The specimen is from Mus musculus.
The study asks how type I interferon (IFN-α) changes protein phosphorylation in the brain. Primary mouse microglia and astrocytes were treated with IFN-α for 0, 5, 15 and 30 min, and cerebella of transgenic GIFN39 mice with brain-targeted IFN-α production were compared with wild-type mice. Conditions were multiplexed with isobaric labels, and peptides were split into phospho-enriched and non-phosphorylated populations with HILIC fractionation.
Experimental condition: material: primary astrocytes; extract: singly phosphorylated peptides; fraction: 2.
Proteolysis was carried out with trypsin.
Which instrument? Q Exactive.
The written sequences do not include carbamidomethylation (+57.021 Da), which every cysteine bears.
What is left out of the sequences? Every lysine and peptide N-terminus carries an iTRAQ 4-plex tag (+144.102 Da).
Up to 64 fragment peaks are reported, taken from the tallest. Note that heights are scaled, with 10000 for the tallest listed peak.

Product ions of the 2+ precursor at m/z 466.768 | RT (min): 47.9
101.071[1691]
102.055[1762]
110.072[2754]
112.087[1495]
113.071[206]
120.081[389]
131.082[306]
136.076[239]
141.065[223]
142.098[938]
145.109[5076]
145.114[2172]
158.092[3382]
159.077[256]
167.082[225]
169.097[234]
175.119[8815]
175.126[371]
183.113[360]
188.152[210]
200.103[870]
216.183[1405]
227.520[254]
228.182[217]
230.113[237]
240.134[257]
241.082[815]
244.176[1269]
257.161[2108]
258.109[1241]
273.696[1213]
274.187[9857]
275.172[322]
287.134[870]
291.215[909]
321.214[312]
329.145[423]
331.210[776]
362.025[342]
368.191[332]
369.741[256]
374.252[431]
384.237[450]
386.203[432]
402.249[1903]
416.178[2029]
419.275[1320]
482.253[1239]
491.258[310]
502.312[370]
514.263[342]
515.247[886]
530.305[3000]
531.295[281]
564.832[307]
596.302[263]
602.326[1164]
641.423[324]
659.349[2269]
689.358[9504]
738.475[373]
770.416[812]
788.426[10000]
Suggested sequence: VSAQEVR (confidence 0.99)
PTMs: only the fixed ones; Elemental formula: C36[13C]3H69N12[15N]O13; Monoisotopic mass: 931.5209 Da; Cleavages seen: 6 of 6; From protein: Ezrin (Ezr, P26040); Residues the ladder does not order: none
Ion assignments: Imm-Q (101.07); Imm-E (102.06); Imm-R-NH3 (112.09); int SA-CO (131.08); int SA-H2O (141.07); intact tag (145.11); y1-NH3 (158.09); int SA (159.08); y1 (175.12); int AQ (200.10); a1 (216.18); int QE-CO (230.11); b1 (244.18); y2-NH3 (257.16); int QE (258.11); y2 (274.19); int SAQ (287.13); int AQE (329.15); b2 (331.21); a3 (374.25); b3-H2O (384.24); y3-NH3 (386.20); b3 (402.25); int SAQE (416.18); a4 (502.31); y4-NH3 (514.26); b4 (530.31); y5 (602.33); b5 (659.35); y6 (689.36)